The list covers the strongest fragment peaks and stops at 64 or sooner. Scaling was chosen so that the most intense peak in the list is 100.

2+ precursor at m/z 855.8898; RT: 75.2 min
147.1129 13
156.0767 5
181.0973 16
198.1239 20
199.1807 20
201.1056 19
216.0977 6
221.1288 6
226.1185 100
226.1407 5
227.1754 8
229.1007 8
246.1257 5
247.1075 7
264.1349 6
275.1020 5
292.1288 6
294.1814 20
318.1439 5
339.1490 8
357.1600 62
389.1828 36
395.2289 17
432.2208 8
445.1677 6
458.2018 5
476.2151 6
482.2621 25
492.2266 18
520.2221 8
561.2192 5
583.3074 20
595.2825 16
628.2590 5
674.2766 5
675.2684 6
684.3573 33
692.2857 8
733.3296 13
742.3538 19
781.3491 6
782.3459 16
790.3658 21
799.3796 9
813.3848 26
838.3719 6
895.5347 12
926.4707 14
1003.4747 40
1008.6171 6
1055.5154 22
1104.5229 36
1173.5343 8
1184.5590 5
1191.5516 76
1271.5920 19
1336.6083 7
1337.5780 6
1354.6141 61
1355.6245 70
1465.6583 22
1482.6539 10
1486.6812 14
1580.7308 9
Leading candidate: MPQYSTFGDTTSTFK
Match probability: 99%
Chemical formula: C76H111N17O26S
Calculated monoisotopic mass: 1709.7607 Da
Error: +2.5 ppm
Explained intensity: 70%
Cleavages seen: 13 of 14
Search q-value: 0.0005
Protein match: Senataxin (Setx, A0A8I5ZYQ6)
Taxon: Rattus norvegicus
Measured neutral mass: 1709.765 Da
Order not fixed by the main ion series: F7-G8
Fragment ions: 147.1129 is y1; 198.1239 is internal-PQ-CO; 201.1056 is a2; 226.1185 is internal-PQ; 229.1007 is b2; 264.1349 is internal-QY-CO; 292.1288 is internal-QY; 294.1814 is y2; 339.1490 is b3-H2O; 357.1600 is b3; 389.1828 is internal-PQY; 395.2289 is y3; 476.2151 is internal-PQYS; 482.2621 is y4; 492.2266 is a4; 520.2221 is b4; 583.3074 is y5; 684.3573 is y6; 733.3296 is y13-NH3++; 790.3658 is y14++; 799.3796 is y7; 1003.4747 is y9; 1104.5229 is y10; 1173.5343 is y11-H2O; 1191.5516 is y11; 1336.6083 is y12-H2O; 1337.5780 is y12-NH3; 1354.6141 is y12; 1355.6245 is y12 isotope; 1465.6583 is y13-NH3

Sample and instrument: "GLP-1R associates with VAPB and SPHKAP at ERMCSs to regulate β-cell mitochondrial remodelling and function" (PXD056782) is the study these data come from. The sample was sourced from Rattus norvegicus. The study asks how the activated GLP-1 receptor in pancreatic beta cells links to mitochondrial remodelling. Anti-FLAG co-immunoprecipitates from rat INS-1 832/3 cells stably expressing SNAP/FLAG-tagged human GLP-1R were analysed by label-free LC-MS/MS to define receptor interactors under vehicle versus brief agonist stimulation. Proteolytic enzyme: trypsin. For these measurements the instrument was Q Exactive and fragmentation was done by HCD.